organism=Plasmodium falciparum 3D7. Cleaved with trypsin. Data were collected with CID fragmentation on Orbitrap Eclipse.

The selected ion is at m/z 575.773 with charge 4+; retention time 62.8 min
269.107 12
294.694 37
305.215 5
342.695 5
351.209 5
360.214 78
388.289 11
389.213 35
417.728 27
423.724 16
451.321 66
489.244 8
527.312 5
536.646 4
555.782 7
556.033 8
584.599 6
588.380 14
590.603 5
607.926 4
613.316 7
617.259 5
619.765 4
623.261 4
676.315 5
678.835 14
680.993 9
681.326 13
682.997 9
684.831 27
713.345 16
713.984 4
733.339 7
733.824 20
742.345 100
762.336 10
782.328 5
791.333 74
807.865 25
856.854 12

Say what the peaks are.
269.11 [internal MH] | 294.69 [y2 2+] | 305.22 [intact tag] | 360.21 [y3 2+] | 389.21 [b4 2+] | 417.73 [y4 2+] | 423.72 [b5-H3PO4 2+] | 451.32 [y1] | 489.24 [b6-H3PO4 2+] | 588.38 [y2] | 613.32 [y7 2+] | 617.26 [b12 3+] | 619.77 [b7 2+] | 678.84 [y8 2+] | 684.83 [b9-H3PO4 2+] | 713.35 [y9-H3PO4 2+] | 733.82 [b9 2+] | 742.35 [b10-H3PO4 2+] | 762.34 [y9 2+] | 782.33 [b10-H2O 2+] | 791.33 [b10 2+] | 807.87 [b11-H3PO4 2+] | 856.85 [b11 2+]

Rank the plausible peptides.
  [TMTpro]-NRSDS[Phospho]MYLDDMHK[TMTpro] [0.99]

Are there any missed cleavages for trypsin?
The count is 1, after R2.